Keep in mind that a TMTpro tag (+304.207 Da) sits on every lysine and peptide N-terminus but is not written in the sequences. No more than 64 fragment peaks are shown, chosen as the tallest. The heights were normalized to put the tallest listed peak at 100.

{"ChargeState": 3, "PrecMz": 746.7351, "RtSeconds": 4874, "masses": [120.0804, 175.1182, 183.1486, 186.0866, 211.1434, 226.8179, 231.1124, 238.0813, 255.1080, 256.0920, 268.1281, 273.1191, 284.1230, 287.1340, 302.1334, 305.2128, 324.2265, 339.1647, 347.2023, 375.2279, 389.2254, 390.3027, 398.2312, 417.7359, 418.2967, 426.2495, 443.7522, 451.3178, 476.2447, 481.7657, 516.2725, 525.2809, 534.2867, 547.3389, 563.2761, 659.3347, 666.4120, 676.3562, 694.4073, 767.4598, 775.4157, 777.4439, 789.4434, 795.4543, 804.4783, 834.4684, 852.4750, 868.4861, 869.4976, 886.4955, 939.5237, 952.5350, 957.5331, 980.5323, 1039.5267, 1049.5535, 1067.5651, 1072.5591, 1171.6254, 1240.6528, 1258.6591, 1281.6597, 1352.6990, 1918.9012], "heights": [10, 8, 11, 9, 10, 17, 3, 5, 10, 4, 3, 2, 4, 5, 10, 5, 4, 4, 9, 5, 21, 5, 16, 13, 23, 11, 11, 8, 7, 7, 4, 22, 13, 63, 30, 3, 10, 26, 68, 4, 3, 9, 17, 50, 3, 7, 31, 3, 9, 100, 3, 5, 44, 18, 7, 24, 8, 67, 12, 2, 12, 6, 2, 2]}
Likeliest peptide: LEFTGQSVDAPLLSETAR
Estimated probability: 99%
Alternatives: none
Mods: only the fixed ones; Elemental formula: C92[13C]7H161N23[15N]2O33; Precursor error: -1.3 ppm; Explained intensity: 81%; Backbone bonds with an ion: 16 of 17; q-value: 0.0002; Residues the ladder does not order: T16-A17
Peak identities:
mz,ion
886.4955,y8
694.4073,b3
1072.5591,y10
547.3389,b2
795.4543,b4
957.5331,y9
852.4750,b5
563.2761,y5
676.3562,y6
1049.5535,b7-H2O
418.2967,b1
980.5323,b6
789.4434,y7
1258.6591,y12
1171.6254,y11
183.1486,internal PL-CO
443.7522,y8²⁺
211.1434,internal PL
255.1080,internal GQS-H2O
120.0804,imm. F
666.4120,a3
302.1334,internal SVD
347.2023,y3
186.0866,internal GQ
777.4439,b4-H2O
175.1182,y1
1067.5651,b7
476.2447,y4
834.4684,b5-H2O
1281.6597,b9
305.2128,intact tag
390.3027,a1
287.1340,internal TGQ
952.5350,a6
767.4598,a4
324.2265,internal PLL
284.1230,internal DAP
868.4861,y8-H2O
939.5237,y9-H2O
659.3347,y6-NH3
1352.6990,b10
273.1191,internal GQS
1240.6528,y12-H2O

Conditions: Enzyme used for proteolysis: trypsin. Acquisition was done on Orbitrap Fusion Lumos.